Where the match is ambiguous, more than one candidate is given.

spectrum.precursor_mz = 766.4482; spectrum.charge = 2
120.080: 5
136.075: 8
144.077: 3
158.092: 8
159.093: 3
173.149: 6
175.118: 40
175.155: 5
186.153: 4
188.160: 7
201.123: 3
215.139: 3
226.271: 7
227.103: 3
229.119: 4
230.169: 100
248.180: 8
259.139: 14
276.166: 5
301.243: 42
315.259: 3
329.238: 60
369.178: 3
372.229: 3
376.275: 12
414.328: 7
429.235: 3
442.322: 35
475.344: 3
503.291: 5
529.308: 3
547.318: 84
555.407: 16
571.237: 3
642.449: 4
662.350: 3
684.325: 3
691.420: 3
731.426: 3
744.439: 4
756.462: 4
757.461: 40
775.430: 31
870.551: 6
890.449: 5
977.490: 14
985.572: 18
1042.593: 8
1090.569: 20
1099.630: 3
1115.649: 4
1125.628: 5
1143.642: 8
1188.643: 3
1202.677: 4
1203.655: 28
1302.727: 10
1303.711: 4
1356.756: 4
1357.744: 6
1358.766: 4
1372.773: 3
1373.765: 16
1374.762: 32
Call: (+229.16)-VIISDIDGTITR (prob. 99%)
Modified residues: a TMT 6/10/11-plex tag on the N-terminus | Formula: C64[13C]4H119N16[15N]O22 | Monoisotopic mass: 1530.8820 Da | Cleavages seen: 11 of 11 | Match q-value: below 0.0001 | Protein: Phosphatidate phosphatase LPIN1 (LPIN1, Q14693) | Precursor neutral mass: 1530.882 Da | Order not fixed by the main ion series: none
Peaks accounted for: 158.092 (y1-NH3); 175.118 (y1); 201.123 (internal-IS); 215.139 (internal-TI); 229.119 (internal-DI); 230.169 (whole tag); 259.139 (y2-NH3); 276.166 (y2); 301.243 (a1); 329.238 (b1); 414.328 (a2); 429.235 (internal-IISD); 442.322 (b2); 529.308 (y5-H2O); 547.318 (y5); 555.407 (b3); 662.350 (y6); 757.461 (b5); 775.430 (y7); 870.551 (b6); 890.449 (y8); 977.490 (y9); 985.572 (b7); 1042.593 (b8); 1090.569 (y10); 1115.649 (a9); 1125.628 (b9-H2O); 1143.642 (b9); 1203.655 (y11)

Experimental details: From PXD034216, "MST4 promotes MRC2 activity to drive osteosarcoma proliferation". The sample was taken from Homo sapiens. The sample: strain: SaOS-2; material: osteosarcoma cells; tmt mix: MST4 overexpression and empty vector control, three replicates each. Proteolytic enzyme: trypsin. Spectra were recorded on Orbitrap Fusion using HCD fragmentation.